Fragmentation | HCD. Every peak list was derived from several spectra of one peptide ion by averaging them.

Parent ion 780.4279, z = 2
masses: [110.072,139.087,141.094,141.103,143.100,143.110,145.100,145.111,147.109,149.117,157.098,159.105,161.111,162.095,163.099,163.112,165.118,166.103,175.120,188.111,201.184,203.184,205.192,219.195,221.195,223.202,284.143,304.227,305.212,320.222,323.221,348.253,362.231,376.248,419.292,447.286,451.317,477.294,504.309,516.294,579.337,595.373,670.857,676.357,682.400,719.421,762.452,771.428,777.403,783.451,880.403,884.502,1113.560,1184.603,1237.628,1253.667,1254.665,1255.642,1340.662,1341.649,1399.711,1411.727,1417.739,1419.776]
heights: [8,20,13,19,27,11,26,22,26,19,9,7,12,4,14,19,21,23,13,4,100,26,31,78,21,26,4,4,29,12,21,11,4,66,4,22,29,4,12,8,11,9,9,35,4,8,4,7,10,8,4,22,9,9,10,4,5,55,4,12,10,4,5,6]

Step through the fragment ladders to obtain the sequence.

Neutral precursor mass: 1558.841 Da, from m/z 780.4279 at charge 2+.

In the y series, reading runs from the C-terminus and begins at water plus a proton (19.018):
y1 451.317: +432.299 = K(+304.21)
y3 595.373: +144.056 = tentatively G + S, order unknown
y4 682.400: +87.027 = S
y5 783.451: +101.051 = T
y6 884.502: +101.051 = T
y 1113.560: +229.058 = tentatively D + N, order unknown
y 1184.603: +71.043 = A
Delta (MH+ - last y): 375.25 = A with the terminal +304.21

Start at 1.007 (a proton) and follow the b series from the N-terminus:
b1 376.248: +375.241 = A with the terminal +304.21
b2 447.286: +71.038 = A
b3 504.309: +57.023 = G
b5 676.357: +172.048 = tentatively D + G, order unknown
b6 777.403: +101.046 = T

The steps fix [iTRAQ8plex]-AAG[172.048 Da]TTS[144.056 Da]K[iTRAQ8plex], where a mass stands for residues that they leave open.

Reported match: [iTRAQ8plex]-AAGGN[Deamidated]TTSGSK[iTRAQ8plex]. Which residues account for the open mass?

172.048 = GN[Deamidated] (calculated 172.048)
144.056 = GS (calculated 144.053)
Whole peptide: calculated 1558.841 Da, measured 1558.841.

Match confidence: almost certain
Peak assignments: 305.21 cleaved tag, 348.25 a1, 376.25 b1, 419.29 a2, 447.29 b2, 451.32 y1, 504.31 b3, 595.37 y3, 676.36 b5, 682.40 y4, 771.43 precursor-18^2, 777.40 b6, 783.45 y5, 884.50 y6, 1113.56 y9, 1184.60 y10